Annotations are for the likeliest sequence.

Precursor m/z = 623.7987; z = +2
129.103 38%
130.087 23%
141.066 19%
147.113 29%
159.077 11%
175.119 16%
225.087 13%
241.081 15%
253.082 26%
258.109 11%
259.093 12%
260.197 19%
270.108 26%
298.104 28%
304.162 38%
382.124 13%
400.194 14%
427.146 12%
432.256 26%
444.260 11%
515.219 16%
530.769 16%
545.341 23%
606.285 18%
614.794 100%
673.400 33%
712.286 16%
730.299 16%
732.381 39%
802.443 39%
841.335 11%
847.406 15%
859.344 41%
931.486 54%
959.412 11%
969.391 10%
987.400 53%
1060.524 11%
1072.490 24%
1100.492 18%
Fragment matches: y1 (147.113) | y2 (260.197) | y8 (1060.524) | y8(2+) (530.769) | b5 (730.299) | b6 (859.344) | b7 (987.400) | b8 (1100.492) | y1-H2O (129.103) | y1-NH3 (130.087) | b5-H2O (712.286) | b6-H2O (841.335) | b7-H2O (969.391) | a1 (159.077) | a7 (959.412) | a8 (1072.490) | prec-H2O(2+) (614.794)
Best hit: E[+57.0215]REEEEQLK
Confidence: 0.60
Not ruled out: [+57.0215]-EREEEEQLK, 0.25; something else, 0.15

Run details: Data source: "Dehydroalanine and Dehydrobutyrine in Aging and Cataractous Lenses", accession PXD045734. Organism(s): Homo sapiens. Sample conditions: material: lens fiber cells; extract: urea-insoluble fraction. Proteins were proteolysed with trypsin. Instrument: Q Exactive; fragmentation: HCD.